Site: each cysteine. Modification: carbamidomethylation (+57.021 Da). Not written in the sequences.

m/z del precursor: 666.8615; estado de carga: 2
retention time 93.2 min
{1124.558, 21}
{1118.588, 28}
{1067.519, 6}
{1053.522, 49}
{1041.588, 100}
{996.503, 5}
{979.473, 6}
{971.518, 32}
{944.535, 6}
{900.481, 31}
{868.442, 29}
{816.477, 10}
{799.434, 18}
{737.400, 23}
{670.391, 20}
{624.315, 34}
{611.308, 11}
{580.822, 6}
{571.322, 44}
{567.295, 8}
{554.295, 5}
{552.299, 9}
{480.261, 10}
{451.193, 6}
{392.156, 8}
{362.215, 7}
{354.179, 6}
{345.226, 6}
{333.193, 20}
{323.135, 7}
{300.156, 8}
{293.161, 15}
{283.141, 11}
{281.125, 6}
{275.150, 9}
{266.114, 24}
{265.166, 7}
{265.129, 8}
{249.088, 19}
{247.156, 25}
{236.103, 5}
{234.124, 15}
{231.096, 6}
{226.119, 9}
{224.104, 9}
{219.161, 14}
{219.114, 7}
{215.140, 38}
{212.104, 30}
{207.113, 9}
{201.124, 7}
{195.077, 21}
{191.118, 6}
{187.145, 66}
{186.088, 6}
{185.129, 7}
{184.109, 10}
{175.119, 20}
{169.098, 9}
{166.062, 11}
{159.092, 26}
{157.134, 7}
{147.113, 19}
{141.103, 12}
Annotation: 175.119 (y(1)), 345.226 (y(3)), 571.322 (y(5)), 670.391 (y(6)), 799.434 (y(7)), 900.481 (y(8)), 971.518 (y(9)), 1118.588 (y(10)), 215.140 (b(2)), 554.295 (y(5)-NH3), 187.145 (a(2)), 300.156 (int. ELG)
Proposed sequence: TLFATEVPELGR (prob. 99%)
Cleavages seen: 8 of 11; Precursor neutral mass: 1331.708 Da

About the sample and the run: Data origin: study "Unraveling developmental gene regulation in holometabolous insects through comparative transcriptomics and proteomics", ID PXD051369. The origin of the sample is Bombyx mori. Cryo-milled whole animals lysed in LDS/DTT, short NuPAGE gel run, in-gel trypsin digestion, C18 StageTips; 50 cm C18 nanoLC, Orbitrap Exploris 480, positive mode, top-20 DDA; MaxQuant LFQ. Conditions of this sample: material: whole animal; time: pupa, day 3 post-pupation; stage: pupa. Protein cleavage by trypsin. The spectra come from Orbitrap Exploris 480, and fragmentation was by HCD.